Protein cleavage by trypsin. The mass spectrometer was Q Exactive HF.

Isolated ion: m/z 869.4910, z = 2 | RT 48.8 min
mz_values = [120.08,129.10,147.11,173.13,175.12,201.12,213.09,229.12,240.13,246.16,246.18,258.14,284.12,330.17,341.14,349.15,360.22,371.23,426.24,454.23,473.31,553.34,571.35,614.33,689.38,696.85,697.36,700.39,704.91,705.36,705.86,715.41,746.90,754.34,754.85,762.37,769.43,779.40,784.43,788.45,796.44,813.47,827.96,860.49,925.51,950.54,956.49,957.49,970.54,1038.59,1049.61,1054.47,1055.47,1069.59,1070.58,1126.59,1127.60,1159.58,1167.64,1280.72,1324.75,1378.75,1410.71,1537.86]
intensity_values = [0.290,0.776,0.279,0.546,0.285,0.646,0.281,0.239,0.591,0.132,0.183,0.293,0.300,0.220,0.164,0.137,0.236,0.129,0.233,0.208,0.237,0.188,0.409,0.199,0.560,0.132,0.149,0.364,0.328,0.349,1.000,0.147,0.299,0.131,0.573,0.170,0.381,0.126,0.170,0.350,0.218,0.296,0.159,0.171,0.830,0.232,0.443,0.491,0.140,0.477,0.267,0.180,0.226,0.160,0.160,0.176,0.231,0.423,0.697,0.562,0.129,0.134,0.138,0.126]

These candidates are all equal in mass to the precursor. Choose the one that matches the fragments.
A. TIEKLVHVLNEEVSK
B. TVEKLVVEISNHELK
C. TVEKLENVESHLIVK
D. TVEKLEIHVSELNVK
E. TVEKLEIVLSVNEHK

Answer: D (TVEKLEIHVSELNVK).

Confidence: very high
Peaks accounted for: 129.10: y1-18, 147.11: y1, 173.13: a2, 201.12: b2, 229.12: VE internal, 240.13: EK-18 internal, 246.18: y2, 258.14: EK internal, 330.17: b3, 360.22: y3, 371.23: EKL internal, 473.31: y4, 553.34: b5-18, 571.35: b5, 689.38: y6, 700.39: b6, 704.91: y12^2+, 746.90: b13^2+, 769.43: y13^2+, 788.45: y7, 796.44: b14^2+, 813.47: b7, 860.49: precursor-18^2+, 925.51: y8, 950.54: b8, 1038.59: y9, 1049.61: b9, 1167.64: y10, 1280.72: y11, 1378.75: b12, 1537.86: y13